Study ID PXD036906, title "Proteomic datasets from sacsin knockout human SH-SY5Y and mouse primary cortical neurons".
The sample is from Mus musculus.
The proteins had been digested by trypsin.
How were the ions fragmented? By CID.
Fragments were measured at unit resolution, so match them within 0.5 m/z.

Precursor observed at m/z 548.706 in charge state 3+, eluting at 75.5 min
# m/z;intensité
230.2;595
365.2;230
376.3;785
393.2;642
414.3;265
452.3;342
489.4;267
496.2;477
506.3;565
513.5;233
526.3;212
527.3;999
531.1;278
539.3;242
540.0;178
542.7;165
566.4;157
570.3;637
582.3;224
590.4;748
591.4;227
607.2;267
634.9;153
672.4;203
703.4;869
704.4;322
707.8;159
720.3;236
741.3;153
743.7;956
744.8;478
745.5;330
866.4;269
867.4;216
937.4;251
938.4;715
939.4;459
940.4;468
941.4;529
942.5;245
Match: (tmt)-ALVVEAVK(tmt)K(tmt)
Certainty: 0.90
Other contenders: -
PTMs: a TMT 6/10/11-plex tag on the N-terminus, a TMT 6/10/11-plex tag on K8 and a TMT 6/10/11-plex tag on K9; Molecular formula: C68[13C]12H141N14[15N]3O18; Share of listed intensity explained: 16%; Backbone bonds with an ion: 5 of 8; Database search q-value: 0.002; Organism: Mus musculus; Observed mass: 1643.096 Da; Order taken from the database: V4-E5, A6-K8
Labelled peaks: 376.3 y1; 414.3 b2; 452.3 y4^2+; 513.5 b3; 542.7 precursor-H2O^3+; 566.4 y6^2+; 634.9 b8^2+; 672.4 y8^2+; 741.3 b5